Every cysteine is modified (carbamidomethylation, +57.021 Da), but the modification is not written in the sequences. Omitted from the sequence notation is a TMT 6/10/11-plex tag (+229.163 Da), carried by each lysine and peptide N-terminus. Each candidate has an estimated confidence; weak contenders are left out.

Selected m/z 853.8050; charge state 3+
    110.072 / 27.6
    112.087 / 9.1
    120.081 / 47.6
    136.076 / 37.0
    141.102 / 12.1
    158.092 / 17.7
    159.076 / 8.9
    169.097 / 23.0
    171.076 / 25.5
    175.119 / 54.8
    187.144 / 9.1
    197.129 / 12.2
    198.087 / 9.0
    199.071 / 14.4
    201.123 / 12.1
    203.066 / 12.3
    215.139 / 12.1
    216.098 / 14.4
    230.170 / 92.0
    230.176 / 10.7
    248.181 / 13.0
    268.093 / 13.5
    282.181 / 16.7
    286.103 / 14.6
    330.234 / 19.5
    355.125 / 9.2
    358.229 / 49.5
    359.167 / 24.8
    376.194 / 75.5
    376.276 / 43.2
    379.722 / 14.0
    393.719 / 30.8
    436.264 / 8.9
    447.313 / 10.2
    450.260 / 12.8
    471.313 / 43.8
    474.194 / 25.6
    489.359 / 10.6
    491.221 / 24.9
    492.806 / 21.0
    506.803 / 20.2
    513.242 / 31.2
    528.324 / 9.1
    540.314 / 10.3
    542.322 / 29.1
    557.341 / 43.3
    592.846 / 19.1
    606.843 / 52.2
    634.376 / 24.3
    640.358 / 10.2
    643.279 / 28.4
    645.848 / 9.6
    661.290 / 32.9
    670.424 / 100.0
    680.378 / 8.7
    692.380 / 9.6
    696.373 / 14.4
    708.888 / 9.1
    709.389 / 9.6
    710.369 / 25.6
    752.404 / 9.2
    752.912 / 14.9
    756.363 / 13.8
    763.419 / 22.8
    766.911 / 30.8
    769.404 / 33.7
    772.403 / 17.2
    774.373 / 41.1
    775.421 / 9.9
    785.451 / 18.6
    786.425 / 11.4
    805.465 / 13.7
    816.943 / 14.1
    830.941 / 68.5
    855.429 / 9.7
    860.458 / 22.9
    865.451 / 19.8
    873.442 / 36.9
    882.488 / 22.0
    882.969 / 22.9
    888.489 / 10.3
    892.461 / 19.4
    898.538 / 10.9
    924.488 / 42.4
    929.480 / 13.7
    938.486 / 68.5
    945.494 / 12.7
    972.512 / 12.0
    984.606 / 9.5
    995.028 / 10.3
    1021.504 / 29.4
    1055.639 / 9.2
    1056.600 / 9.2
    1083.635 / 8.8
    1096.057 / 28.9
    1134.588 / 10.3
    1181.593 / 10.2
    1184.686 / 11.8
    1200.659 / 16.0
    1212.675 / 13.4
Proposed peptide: AAREELLAEFGSGTLDLPALTR (prob. 0.99)
Molecular formula: C110[13C]4H188N29[15N]O36; Monoisotopic mass: 2558.3907 Da; Explained intensity: 38%; Protein's organism: Homo sapiens; Neutral mass: 2558.393 Da
Explained peaks:
mz,ion
670.424,y6
230.170,whole tag
830.941,y16 2+
175.119,y1
606.843,b9 2+
120.081,Imm-F
557.341,y5
769.404,b5-NH3
393.719,b5 2+
542.322,b8 2+
882.488,b6-NH3
506.803,b7 2+
785.451,y7
158.092,y1-NH3
772.403,b13-NH3 2+
282.181,internal LPA
1200.659,y12
752.912,b12 2+ iso1
1212.675,b9
450.260,b6 2+
945.494,b16 2+
1184.686,a9
786.425,b5
898.538,y8
540.314,y5-NH3
640.358,b4-NH3
709.389,b11 2+ iso1
1056.600,y10
1055.639,a8
752.404,b12 2+
112.087,Imm-R-NH3
708.888,b11 2+
1083.635,b8
680.378,b10 2+

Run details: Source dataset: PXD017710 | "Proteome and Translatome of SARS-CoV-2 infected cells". Sample origin: Homo sapiens. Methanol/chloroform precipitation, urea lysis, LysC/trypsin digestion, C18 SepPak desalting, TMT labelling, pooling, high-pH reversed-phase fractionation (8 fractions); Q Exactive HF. Recorded for this sample: run type: fraction series; material: cells; fraction: 4. Enzyme: trypsin. Instrument and fragmentation method: Q Exactive HF, HCD.